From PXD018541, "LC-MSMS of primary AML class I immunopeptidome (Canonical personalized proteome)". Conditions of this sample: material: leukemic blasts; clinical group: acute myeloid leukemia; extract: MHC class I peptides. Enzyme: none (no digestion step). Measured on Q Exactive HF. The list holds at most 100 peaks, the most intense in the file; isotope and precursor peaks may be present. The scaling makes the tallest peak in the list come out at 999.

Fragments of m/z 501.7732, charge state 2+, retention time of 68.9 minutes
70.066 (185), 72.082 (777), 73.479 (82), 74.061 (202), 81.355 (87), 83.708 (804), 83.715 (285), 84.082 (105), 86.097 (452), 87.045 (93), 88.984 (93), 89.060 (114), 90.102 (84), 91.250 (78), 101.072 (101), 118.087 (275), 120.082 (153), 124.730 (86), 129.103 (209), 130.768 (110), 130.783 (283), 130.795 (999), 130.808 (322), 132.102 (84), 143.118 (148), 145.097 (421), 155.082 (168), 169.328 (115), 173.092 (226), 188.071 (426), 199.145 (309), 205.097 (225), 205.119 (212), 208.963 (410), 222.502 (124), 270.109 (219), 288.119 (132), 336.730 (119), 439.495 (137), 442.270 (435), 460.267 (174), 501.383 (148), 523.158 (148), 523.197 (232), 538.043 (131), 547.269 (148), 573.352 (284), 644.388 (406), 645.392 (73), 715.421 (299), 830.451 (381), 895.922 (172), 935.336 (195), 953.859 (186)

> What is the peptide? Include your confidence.
  ATDAAIRVW, 0.99

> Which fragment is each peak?
m/z 72.08: imm V
m/z 74.06: imm T
m/z 86.10: imm L/I
m/z 145.10: a2
m/z 155.08: b2-H2O
m/z 173.09: b2
m/z 205.10: y1
m/z 270.11: b3-H2O
m/z 288.12: b3
m/z 460.27: y3
m/z 573.35: y4
m/z 644.39: y5
m/z 645.39: y5 isotope
m/z 715.42: y6
m/z 830.45: y7